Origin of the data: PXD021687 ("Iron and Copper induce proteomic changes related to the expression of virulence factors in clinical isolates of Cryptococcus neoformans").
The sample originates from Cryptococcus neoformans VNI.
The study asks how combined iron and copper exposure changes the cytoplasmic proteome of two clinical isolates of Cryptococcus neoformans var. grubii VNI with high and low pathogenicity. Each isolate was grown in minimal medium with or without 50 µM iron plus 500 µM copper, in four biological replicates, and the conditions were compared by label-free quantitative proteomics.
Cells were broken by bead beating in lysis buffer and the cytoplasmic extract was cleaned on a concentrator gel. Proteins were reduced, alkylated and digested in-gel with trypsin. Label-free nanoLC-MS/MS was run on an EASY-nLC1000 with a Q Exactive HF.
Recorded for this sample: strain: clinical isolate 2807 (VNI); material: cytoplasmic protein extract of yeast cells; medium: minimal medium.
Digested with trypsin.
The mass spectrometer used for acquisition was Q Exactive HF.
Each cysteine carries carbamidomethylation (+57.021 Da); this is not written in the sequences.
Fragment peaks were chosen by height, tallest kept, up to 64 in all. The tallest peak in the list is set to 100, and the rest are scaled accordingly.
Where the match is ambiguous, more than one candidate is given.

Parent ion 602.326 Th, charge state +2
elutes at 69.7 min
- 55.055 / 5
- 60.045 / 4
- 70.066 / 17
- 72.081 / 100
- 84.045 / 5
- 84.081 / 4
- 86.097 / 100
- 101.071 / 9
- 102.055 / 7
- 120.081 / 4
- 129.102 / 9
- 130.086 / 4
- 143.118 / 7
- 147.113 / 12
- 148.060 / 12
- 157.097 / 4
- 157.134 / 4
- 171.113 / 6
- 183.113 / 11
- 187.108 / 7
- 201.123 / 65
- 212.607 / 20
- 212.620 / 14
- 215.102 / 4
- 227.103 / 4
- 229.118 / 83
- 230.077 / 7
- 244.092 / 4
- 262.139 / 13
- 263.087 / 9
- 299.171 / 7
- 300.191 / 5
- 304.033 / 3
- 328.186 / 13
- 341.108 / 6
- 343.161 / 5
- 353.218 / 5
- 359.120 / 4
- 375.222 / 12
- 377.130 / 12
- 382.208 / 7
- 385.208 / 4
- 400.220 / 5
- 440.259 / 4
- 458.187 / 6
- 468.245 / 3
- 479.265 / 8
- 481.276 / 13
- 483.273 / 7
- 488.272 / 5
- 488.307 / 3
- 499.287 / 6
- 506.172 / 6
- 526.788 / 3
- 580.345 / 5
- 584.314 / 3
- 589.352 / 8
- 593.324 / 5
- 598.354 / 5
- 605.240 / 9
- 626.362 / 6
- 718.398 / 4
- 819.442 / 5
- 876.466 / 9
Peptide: LDVGTETIIDK
Estimated probability: 50%
Lower-ranked matches: LDVGTETLIDK 50%
The I/L forms fit the peaks equally well.
Observed mass: 1202.637 Da
Peak assignments (first sequence):
72.081	Imm-V
86.097	Imm-L/I
229.118	b2
201.123	a2
262.139	y2
328.186	b3
147.113	y1
375.222	y3
129.102	y1-H2O
876.466	y8
479.265	y9-H2O 2+
589.352	y5
187.108	internal DV-CO
102.055	Imm-E
488.272	y9 2+
300.191	a3
593.324	parent-H2O 2+
84.045	Imm-E-H2O
819.442	y7
718.398	y6
385.208	b4
130.086	y1-NH3
84.081	Imm-K-NH3
157.097	internal VG
215.102	internal DV
468.245	b5-H2O
488.307	y4
Further peaks fit a co-eluting peptide: GLQTVVVENDE (2+, m/z 601.80): y1 148.060, b2 171.113, y2 263.087, b3 299.171, y3 377.130, b4 400.220, b5 499.287, y4 506.172, b6 598.354, y5 605.240